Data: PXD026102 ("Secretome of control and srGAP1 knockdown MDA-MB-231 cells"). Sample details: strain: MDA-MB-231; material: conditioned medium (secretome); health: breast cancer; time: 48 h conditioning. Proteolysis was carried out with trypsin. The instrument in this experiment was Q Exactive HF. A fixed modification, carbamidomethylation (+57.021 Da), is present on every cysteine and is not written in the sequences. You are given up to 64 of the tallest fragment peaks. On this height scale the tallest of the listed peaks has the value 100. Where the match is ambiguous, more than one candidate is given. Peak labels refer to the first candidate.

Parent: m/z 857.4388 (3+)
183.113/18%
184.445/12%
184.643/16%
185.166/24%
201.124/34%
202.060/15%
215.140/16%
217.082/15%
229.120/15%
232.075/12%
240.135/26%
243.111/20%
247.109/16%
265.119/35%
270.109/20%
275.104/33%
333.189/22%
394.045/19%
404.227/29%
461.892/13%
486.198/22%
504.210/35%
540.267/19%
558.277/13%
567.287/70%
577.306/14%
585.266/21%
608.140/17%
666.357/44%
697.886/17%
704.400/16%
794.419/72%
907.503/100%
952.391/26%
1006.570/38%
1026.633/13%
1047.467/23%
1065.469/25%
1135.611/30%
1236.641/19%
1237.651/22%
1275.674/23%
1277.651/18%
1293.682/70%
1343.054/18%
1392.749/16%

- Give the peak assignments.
  333.189 = y3, 404.227 = y4, 567.287 = y5, 666.357 = y6, 794.419 = y7, 907.503 = y8, 1006.570 = y9, 1135.611 = y10, 1293.682 = y12, 1392.749 = y13, 952.391 = b9, 1065.469 = b10, 1275.674 = y12-H2O, 275.104 = b2-H2O, 504.210 = b5-H2O, 1047.467 = b10-H2O, 265.119 = a2, 183.113 = int TV-H2O, 201.124 = int TV, 217.082 = int SE, 229.120 = int DI

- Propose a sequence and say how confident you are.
  EYGATVSEDILVGTEVLQVYAASR [almost certain, 99%]

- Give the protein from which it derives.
  Protocadherin Fat 1 (FAT1, Q14517), residues 3234 to 3257.

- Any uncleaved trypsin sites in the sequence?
  No.

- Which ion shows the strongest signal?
  The annotation at m/z 907.503 is y8, which stands for the last 8 residues (LQVYAASR), charge 1+.